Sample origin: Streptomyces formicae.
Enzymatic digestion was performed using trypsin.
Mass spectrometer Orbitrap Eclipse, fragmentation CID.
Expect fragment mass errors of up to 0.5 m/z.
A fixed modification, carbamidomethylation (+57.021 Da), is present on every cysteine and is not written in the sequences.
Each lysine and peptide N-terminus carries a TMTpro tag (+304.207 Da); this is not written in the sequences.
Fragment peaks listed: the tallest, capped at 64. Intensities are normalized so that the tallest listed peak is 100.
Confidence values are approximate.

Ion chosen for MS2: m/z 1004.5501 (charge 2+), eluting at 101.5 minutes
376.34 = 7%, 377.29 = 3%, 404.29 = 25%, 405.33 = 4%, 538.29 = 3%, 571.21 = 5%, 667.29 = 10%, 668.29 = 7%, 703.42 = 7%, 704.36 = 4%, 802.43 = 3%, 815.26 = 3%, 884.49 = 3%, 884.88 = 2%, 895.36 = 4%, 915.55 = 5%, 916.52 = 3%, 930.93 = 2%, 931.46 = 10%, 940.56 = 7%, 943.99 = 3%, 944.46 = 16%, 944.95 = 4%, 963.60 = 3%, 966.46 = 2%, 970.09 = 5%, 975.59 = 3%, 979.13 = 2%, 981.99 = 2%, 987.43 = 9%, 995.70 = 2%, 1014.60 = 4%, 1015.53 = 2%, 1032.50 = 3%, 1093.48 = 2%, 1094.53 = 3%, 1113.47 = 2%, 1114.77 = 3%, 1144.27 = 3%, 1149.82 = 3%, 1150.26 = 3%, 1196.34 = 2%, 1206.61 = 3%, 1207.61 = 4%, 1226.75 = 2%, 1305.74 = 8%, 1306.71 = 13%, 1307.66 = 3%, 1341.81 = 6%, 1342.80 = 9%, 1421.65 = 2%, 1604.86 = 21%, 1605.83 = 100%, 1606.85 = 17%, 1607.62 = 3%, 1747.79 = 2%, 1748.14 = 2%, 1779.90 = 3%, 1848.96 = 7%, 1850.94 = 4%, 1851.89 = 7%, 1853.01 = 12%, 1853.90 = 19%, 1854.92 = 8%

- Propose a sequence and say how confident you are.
  VPSDVLVVLDEAYRE
Confidence: confident

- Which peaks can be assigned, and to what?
  376.34 [a1], 404.29 [b1], 405.33 [b1 isotope], 538.29 [y4], 667.29 [y5], 703.42 [b4], 802.43 [b5], 895.36 [y7], 915.55 [b6], 931.46 [b14++], 995.70 [p-H2O++], 1014.60 [b7], 1015.53 [b7 isotope], 1093.48 [y9], 1206.61 [y10], 1226.75 [b9], 1305.74 [y11], 1341.81 [b10], 1604.86 [y14]